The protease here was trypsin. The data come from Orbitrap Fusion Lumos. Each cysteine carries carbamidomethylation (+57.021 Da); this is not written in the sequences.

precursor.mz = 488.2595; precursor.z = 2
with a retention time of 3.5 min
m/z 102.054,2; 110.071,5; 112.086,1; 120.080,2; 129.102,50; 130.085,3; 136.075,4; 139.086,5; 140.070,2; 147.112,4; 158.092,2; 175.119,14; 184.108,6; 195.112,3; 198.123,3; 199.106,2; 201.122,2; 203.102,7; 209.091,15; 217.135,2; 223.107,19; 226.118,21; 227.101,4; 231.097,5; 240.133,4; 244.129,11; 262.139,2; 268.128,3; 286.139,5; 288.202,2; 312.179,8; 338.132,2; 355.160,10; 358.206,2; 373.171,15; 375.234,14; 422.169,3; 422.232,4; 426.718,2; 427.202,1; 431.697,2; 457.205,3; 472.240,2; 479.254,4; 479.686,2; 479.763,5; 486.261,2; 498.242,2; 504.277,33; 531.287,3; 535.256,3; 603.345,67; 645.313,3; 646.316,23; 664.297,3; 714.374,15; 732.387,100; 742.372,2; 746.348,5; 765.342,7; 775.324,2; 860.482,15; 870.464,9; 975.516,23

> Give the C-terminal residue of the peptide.
The residue is arginine (R).

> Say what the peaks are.
175.119: y1 +R
288.202: y2 +L
375.234: y3 +S
504.277: y4 +E
603.345: y5 +V
732.387: y6 +E
860.482: y7 +K
244.129: b2 +DK
373.171: b3 +E
472.240: b4 +V
158.092: y1-17
358.206: y3-17
486.261: y4-18
714.374: y6-18
422.232: y7-17^2
226.118: b2-18
227.101: b2-17
355.160: b3-18
479.254: parent-18^2
201.122: int SL
102.054: immonium E
112.086: immonium R-17

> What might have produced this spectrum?
DKEVESLR, 99%

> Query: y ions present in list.
y1, y2, y3, y4, y5, y6 and y7.

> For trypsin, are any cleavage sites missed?
1, on the C-terminal side of K2.

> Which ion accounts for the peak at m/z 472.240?
mz=472.240; ion=b4; description=the first 4 residues (DKEV), charge 1+